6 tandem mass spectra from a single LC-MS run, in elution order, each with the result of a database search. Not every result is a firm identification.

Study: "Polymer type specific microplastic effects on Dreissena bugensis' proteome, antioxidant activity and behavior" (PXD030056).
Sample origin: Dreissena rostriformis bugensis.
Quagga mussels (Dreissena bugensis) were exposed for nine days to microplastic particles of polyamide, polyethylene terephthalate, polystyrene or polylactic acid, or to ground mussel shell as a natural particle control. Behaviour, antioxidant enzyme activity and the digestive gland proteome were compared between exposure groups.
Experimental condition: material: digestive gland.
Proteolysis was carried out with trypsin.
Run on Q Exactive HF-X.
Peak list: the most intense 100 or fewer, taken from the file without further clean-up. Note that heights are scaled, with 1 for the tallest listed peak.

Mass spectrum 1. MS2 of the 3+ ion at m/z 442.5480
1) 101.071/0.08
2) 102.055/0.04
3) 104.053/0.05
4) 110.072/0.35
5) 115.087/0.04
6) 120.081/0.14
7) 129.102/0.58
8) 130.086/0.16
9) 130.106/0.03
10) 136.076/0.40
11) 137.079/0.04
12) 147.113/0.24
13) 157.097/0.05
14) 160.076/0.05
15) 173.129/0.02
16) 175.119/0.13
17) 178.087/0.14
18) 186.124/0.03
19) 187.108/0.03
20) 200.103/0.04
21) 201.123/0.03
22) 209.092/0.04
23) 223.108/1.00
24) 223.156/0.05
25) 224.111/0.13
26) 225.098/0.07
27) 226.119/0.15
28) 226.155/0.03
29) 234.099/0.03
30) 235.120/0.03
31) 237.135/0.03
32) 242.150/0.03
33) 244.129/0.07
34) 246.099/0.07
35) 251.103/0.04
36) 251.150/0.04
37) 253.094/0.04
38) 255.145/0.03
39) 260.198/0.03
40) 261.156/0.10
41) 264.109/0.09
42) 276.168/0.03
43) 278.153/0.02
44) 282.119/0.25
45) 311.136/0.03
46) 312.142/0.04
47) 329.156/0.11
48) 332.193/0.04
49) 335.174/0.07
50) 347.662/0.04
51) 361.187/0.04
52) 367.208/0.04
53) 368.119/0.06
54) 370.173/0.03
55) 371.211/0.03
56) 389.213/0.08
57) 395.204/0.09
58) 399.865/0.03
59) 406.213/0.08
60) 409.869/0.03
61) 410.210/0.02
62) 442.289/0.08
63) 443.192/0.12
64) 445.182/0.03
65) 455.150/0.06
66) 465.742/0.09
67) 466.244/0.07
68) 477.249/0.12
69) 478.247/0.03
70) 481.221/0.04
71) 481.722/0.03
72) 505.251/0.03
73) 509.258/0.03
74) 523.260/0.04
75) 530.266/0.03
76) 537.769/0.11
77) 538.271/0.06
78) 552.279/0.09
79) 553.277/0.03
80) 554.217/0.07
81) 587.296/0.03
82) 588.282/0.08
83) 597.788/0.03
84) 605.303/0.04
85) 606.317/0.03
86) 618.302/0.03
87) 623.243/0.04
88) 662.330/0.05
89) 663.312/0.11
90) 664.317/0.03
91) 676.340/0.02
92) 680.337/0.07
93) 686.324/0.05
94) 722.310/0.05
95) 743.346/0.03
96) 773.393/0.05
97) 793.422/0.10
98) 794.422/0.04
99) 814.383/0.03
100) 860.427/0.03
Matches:
  SYGSHLQYGANK picked at isotope +1	near certain, 99%
PTMs: none
Chemical formula: C58H85N17O19
Protein match: Uncharacterized protein (DPMN_117003, A0A9D4KP16)
Fragment annotation:
immonium Q: 101.071
immonium H: 110.072
y1-18: 129.102
y1-17: 130.086
y1-18 M+1: 130.106
immonium Y: 136.076
immonium Y M+1: 137.079
y1: 147.113
a2: 223.108
int HL-28: 223.156
a2 M+1: 224.111
int SH: 225.098
int LQ: 242.150
y2-17: 244.129
b2: 251.103
int HL: 251.150
y2: 261.156
int GSH-18: 264.109
int GSH: 282.119
y3: 332.193
y4: 389.213
int GSHL: 395.204
int YGSH: 445.182
y8^2: 465.742
int SHLQ: 466.244
y9^2: 509.258
y10^2: 537.769
y10^2 M+1: 538.271
y5: 552.279
y5 M+1: 553.277
y6-17: 663.312
y6-17 M+1: 664.317
y6: 680.337
y7: 793.422
y7 M+1: 794.422

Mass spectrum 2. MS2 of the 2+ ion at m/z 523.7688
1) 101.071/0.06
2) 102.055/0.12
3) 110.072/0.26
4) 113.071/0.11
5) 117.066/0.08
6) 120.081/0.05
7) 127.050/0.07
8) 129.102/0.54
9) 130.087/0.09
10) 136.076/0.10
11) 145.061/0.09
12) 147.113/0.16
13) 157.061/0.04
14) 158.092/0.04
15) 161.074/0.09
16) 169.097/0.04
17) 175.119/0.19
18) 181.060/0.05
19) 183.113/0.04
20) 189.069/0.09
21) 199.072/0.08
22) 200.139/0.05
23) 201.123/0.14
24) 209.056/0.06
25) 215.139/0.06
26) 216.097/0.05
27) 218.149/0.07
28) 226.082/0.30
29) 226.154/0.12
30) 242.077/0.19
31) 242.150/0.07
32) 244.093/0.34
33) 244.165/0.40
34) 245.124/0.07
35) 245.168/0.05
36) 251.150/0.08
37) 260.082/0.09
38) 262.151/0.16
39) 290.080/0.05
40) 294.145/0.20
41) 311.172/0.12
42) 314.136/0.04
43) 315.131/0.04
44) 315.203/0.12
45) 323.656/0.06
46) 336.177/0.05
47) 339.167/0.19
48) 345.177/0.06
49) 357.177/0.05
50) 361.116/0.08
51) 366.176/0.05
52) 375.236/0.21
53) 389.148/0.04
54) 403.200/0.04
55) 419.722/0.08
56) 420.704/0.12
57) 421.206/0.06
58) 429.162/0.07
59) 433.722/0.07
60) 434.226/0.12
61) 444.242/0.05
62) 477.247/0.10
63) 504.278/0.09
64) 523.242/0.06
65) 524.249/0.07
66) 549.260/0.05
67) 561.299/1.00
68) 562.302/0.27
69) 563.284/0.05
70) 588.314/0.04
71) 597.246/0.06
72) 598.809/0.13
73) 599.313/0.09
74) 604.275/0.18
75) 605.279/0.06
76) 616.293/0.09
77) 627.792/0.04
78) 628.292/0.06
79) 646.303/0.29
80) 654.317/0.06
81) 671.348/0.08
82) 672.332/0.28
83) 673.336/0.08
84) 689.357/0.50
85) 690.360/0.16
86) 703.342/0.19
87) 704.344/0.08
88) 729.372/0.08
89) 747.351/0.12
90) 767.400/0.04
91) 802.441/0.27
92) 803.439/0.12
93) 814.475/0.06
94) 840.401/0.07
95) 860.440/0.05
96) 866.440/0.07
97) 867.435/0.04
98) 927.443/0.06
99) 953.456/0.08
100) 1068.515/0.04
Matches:
  ENLQGEISR picked at isotope +1	near certain, 99%
PTMs: none
Chemical formula: C42H72N14O17
Protein match: Rootletin-like coiled-coil domain-containing protein (DPMN_119769, A0A9D4GJU7)
Fragment annotation:
immonium Q: 101.071
a1: 102.055
y1-17: 158.092
y1: 175.119
a2: 216.097
b2-18: 226.082
b2: 244.093
y2-17: 245.124
y2: 262.151
int QGE: 315.131
y6-18^2: 336.177
b3-18: 339.167
b3: 357.177
y3: 375.236
y4: 504.278
y5: 561.299
y5 M+1: 562.302
y6-18: 671.348
y6-17: 672.332
y6-17 M+1: 673.336
y6: 689.357
y6 M+1: 690.360
y7: 802.441
y7 M+1: 803.439

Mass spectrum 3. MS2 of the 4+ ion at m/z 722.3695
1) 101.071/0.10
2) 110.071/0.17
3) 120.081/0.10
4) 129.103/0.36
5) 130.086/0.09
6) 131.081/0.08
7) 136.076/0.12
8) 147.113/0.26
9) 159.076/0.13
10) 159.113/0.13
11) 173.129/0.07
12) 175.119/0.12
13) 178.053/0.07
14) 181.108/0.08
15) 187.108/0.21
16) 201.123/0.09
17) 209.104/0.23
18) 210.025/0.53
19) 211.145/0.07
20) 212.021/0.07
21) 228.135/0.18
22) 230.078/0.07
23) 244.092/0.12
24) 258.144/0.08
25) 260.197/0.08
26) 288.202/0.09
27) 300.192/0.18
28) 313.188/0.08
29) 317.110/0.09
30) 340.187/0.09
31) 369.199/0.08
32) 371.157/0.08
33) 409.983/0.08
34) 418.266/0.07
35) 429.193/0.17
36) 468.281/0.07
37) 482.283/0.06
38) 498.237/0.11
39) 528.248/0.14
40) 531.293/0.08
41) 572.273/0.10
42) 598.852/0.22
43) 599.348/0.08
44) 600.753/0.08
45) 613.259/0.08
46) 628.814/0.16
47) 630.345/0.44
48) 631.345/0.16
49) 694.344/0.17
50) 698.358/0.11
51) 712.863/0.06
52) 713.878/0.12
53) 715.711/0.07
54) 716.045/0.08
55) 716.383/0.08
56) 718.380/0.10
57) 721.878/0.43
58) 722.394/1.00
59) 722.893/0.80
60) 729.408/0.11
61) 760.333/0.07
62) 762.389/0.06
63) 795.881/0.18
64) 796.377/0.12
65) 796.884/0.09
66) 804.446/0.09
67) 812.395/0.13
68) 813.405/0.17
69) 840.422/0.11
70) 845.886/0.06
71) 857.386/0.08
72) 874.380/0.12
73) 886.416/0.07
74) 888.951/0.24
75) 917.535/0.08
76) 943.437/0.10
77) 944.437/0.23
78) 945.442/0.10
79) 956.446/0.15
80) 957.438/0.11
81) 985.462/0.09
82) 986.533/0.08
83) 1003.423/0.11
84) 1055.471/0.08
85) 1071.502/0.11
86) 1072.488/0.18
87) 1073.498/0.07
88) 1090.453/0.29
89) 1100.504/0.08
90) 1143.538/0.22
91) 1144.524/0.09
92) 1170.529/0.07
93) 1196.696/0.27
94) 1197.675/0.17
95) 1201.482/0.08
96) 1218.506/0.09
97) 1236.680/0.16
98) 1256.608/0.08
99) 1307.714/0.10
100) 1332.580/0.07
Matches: none found

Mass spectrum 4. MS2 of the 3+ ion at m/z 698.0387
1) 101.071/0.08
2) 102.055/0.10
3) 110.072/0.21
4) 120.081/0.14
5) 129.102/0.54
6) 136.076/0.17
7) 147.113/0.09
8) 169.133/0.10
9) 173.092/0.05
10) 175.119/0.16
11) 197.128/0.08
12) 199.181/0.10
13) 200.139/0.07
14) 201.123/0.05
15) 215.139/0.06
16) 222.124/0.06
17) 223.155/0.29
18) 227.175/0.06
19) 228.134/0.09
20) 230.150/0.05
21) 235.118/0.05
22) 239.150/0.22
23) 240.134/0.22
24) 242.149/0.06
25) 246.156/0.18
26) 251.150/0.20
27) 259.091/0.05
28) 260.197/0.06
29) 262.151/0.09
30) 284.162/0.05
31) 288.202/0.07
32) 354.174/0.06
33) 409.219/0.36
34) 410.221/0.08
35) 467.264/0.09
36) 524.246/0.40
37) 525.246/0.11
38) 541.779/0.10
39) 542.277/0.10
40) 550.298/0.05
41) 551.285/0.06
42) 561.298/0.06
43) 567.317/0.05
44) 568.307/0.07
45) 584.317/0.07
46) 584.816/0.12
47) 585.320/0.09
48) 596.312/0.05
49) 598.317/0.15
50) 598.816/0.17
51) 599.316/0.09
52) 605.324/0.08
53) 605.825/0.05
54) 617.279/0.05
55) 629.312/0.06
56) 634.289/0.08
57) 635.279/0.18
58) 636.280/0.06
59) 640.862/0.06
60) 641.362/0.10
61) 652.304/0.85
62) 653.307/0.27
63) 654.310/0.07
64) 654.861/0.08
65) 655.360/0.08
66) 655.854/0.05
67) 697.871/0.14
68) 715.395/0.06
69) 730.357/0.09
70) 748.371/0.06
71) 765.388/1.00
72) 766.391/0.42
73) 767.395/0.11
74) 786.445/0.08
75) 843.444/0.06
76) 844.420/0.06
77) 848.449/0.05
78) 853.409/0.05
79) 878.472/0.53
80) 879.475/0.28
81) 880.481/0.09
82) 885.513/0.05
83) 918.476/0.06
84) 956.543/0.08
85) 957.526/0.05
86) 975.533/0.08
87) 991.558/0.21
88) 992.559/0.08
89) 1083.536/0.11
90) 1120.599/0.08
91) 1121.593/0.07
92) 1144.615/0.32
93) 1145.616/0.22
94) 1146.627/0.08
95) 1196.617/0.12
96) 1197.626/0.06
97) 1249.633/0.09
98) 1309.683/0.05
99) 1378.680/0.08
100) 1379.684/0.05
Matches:
  QKNLTKEEELLLQDFSR picked at isotope +1	very likely, 85%
  something else	long shot, 15%
PTMs: none
Chemical formula: C91H151N25O31
Protein match: Translocon-associated protein subunit gamma (DPMN_162109, A0A9D4EUG4)
Fragment annotation:
a1: 101.071
immonium E: 102.055
b2-18^2: 120.081
y1: 175.119
int LT-18: 197.128
int LL-28: 199.181
int NL-28: 200.139
int LT: 215.139
int LL: 227.175
int NL: 228.134
int TK: 230.150
b2-18: 239.150
b2-17: 240.134
int LQ: 242.149
int EE: 259.091
y2: 262.151
b3-17: 354.174
y3: 409.219
y3 M+1: 410.221
b4-17: 467.264
y4: 524.246
y4 M+1: 525.246
b9-18^2: 541.779
b9-18^2 M+1: 542.277
b5-17: 568.307
b10-18^2: 598.317
b10-17^2: 598.816
b10-17^2 M+1: 599.316
y5-18: 634.289
y5-17: 635.279
y5-17 M+1: 636.280
y5: 652.304
y5 M+1: 653.307
y5 M+2: 654.310
b11-18^2: 654.861
b11-18^2 M+1: 655.360
y6: 765.388
y6 M+1: 766.391
y6 M+2: 767.395
y7: 878.472
y7 M+1: 879.475
y7 M+2: 880.481
y8: 991.558
y8 M+1: 992.559
b9-17: 1083.536
y9: 1120.599
y9 M+1: 1121.593
b10-17: 1196.617
b10-17 M+1: 1197.626
y10: 1249.633
y11: 1378.680
y11 M+1: 1379.684

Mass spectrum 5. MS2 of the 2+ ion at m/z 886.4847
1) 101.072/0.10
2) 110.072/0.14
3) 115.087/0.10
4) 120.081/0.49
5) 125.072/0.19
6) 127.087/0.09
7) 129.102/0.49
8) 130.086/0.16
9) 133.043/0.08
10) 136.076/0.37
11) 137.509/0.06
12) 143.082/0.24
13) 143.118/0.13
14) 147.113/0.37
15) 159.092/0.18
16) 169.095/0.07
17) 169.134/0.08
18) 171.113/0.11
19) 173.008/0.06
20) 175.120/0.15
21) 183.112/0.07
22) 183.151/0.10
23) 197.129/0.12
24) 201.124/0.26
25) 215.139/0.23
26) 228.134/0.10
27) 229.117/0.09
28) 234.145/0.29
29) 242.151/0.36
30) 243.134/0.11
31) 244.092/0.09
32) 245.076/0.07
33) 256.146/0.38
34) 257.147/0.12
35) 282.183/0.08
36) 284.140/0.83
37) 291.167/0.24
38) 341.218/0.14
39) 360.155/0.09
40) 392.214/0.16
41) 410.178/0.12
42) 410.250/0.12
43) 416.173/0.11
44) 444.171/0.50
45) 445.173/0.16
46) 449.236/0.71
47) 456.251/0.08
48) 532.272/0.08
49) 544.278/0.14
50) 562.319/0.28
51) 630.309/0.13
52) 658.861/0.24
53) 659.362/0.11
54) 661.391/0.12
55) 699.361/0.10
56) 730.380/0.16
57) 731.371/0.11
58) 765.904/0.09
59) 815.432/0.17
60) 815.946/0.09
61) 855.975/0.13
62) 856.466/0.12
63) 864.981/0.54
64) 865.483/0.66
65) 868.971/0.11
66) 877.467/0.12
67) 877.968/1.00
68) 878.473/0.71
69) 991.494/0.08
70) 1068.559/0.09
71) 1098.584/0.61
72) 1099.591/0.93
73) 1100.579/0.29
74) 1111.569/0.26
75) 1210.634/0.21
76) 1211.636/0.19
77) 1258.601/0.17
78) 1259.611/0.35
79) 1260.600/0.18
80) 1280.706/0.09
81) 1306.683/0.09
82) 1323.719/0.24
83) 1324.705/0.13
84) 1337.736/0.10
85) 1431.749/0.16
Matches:
  [Carbamyl]-VVVDELRQEVIGTGSK	very likely, 90%
PTMs: carbamylation on the N-terminus
Chemical formula: C75H130N22O27
Error: +4.1 ppm
Protein match: Small ribosomal subunit protein RACK1 (DPMN_025472, A0A9D4LPD0)
Fragment annotation:
immonium Q: 101.072
a1: 115.087
y1-18: 129.102
y1-17: 130.086
b1: 143.082
y1: 147.113
y2: 234.145
b2: 242.151
y3: 291.167
b3: 341.218
y4: 392.214
y5: 449.236
b4: 456.251
y6: 562.319
y12^2: 658.861
y12^2 M+1: 659.362
y7: 661.391
y14^2: 765.904
y15^2: 815.432
precursor-18^2: 877.467
precursor-17^2: 877.968
precursor-17^2 M+1: 878.473
b9: 1111.569
b10: 1210.634
b10 M+1: 1211.636
b11-17: 1306.683
b11: 1323.719
y13: 1431.749

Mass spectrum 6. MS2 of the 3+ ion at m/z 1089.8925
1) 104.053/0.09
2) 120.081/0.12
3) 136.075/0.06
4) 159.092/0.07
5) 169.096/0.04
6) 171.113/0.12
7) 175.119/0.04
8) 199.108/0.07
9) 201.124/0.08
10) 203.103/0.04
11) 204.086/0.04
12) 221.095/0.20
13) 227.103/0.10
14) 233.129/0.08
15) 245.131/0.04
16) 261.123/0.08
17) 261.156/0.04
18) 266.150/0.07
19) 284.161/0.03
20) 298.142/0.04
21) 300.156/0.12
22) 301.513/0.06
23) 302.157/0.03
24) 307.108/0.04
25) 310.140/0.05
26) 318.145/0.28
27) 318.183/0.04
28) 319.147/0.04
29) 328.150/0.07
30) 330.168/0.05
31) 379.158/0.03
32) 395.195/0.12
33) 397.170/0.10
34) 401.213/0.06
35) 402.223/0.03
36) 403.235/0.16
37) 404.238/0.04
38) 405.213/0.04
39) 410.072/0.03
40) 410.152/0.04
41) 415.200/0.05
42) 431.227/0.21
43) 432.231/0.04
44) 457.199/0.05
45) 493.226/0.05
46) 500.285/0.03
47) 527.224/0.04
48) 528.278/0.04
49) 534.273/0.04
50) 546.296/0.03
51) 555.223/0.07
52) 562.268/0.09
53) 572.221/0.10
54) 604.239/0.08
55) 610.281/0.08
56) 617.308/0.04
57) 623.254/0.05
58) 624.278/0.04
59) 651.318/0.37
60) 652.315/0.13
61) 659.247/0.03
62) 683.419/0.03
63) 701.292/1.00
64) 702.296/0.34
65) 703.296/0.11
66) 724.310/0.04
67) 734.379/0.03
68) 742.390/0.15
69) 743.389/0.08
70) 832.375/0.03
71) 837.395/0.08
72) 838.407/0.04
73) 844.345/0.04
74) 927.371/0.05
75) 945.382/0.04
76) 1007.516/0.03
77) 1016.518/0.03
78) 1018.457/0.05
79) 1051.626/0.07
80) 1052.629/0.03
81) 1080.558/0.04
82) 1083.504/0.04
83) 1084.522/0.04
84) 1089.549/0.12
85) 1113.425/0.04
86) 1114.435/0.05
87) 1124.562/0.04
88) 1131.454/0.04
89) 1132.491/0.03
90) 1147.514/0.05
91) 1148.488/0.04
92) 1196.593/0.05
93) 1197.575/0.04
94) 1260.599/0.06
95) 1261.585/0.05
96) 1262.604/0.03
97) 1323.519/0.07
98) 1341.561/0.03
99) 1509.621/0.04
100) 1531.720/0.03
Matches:
  SIEYLQLSSITTADVLATVLEEM[Oxidation]PPFPER picked at isotope +2	very likely, 90%
PTMs: oxidation on M23
Chemical formula: C146H233N33O49S
Protein match: AP-2 complex subunit alpha (DPMN_008037, A0A9D4MXL7)
Fragment annotation:
immonium M: 104.053
immonium F: 120.081
immonium Y: 136.075
y1: 175.119
b2: 201.124
b3: 330.168
y3: 401.213
b4: 493.226
b6: 734.379
y6: 742.390
y6 M+1: 743.389
y8: 1018.457
y9-64: 1083.504
y9: 1147.514
y10-64: 1196.593
y10: 1260.599
y13: 1531.720